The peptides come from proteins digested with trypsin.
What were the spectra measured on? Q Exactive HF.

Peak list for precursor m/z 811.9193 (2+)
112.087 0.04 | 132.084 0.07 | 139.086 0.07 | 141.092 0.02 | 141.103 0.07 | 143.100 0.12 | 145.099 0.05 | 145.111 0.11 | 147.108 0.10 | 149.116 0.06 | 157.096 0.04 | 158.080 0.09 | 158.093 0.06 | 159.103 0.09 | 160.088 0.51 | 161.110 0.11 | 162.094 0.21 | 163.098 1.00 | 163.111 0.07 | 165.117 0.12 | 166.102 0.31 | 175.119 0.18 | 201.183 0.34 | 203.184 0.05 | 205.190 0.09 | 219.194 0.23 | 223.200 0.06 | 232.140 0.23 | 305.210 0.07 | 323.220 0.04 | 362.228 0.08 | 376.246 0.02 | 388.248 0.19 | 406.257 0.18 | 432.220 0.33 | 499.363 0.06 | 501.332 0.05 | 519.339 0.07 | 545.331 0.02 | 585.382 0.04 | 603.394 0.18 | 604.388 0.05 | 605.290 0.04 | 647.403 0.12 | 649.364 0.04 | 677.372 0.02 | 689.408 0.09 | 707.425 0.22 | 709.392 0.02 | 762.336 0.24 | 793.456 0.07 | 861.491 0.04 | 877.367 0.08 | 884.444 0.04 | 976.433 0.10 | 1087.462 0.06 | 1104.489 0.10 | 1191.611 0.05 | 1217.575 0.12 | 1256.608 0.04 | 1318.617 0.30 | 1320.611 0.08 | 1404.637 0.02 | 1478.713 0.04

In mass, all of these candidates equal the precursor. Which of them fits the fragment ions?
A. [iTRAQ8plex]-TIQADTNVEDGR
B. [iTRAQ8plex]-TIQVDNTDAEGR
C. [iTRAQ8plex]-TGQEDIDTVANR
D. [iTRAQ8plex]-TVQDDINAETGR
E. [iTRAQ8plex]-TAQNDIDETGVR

Selected: B, [iTRAQ8plex]-TIQVDNTDAEGR. Matched fragment ions of the b and y series: 8 for A, 13 for B, 3 for C, 4 for D and 3 for E.

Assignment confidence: 99%
Interpreted peaks: 112.09 imm. R-NH3, 158.09 y1-NH3, 175.12 y1, 232.14 y2, 305.21 tag ion, 406.26 b1, 432.22 y4, 501.33 b2-H2O, 519.34 b2, 647.40 b3, 762.34 y7, 861.49 b5, 877.37 y8, 976.43 y9, 1087.46 y10-NH3, 1104.49 y10, 1191.61 b8, 1217.58 y11